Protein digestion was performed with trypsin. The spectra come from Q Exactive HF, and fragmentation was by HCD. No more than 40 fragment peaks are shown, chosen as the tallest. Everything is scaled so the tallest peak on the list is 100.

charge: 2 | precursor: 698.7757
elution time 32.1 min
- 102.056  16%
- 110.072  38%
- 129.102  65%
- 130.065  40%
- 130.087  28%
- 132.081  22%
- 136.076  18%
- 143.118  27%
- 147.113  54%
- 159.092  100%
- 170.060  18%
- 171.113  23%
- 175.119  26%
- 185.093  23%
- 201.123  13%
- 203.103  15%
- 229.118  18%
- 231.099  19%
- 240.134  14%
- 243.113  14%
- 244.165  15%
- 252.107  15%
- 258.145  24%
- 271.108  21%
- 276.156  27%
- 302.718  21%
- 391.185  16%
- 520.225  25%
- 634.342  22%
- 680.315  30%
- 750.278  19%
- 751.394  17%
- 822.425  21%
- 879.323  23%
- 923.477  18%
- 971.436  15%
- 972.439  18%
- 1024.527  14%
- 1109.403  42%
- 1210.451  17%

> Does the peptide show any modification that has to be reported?
Negative.

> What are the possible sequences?
WTTEEDDEDEK 99%

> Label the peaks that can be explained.
102.06 (imm. E); 129.10 (y1-H2O); 130.09 (y1-NH3); 147.11 (y1); 159.09 (imm. W); 258.15 (y2-H2O); 276.16 (y2); 391.19 (y3); 520.23 (y4); 750.28 (y6); 879.32 (y7); 1109.40 (y9); 1210.45 (y10)

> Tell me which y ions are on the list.
y1, y2, y3, y4, y6, y7, y9 and y10.

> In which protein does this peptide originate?
Wings apart-like protein homolog 1 (wapl-1, H2L0H5, Caenorhabditis elegans), residues 160 to 170.